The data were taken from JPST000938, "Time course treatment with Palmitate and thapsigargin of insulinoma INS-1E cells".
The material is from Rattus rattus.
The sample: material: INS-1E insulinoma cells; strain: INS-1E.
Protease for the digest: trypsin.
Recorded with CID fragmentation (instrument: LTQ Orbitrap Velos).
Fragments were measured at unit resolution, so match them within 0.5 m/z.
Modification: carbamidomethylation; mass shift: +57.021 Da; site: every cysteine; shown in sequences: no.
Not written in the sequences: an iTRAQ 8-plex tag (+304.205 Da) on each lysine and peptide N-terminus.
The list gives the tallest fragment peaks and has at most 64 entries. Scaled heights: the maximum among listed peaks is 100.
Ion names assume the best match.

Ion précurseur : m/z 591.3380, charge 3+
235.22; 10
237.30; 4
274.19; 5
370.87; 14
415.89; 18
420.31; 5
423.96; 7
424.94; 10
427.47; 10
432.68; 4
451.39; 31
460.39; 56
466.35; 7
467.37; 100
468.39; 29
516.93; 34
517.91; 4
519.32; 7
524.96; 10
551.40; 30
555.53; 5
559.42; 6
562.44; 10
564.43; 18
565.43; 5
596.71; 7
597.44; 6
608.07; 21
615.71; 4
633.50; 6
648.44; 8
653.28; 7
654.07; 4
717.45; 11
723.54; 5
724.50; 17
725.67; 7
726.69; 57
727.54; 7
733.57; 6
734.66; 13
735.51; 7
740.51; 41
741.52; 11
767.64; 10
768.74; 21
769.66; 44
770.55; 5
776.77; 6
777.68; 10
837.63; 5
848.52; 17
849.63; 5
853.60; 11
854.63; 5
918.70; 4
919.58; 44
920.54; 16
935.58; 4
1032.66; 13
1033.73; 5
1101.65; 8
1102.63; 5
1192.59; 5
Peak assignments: y4++ 370.87 | b5-H2O++ 415.89 | b1 420.31 | b5++ 424.94 | y5++ 427.47 | y1 451.39 | b6++ 460.39 | b7++ 516.93 | y7++ 519.32 | b4-H2O 717.45 | y4-NH3 723.54 | y4 740.51 | y4 13C 741.52 | b5 848.52 | b5 13C 849.63 | y5 853.60 | y5 13C 854.63 | b6 919.58 | b6 13C 920.54 | b7 1032.66 | b7 13C 1033.73
Matches: {"DSDLLALMTGK": 0.99}
Elemental formula: C63[13C]14H134N18[15N]2O24S
Precursor error: -5.0 ppm
Backbone bonds with an ion: 6 of 10
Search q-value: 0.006
Observed mass: 1770.992 Da
Specificity: one end was not made by the enzyme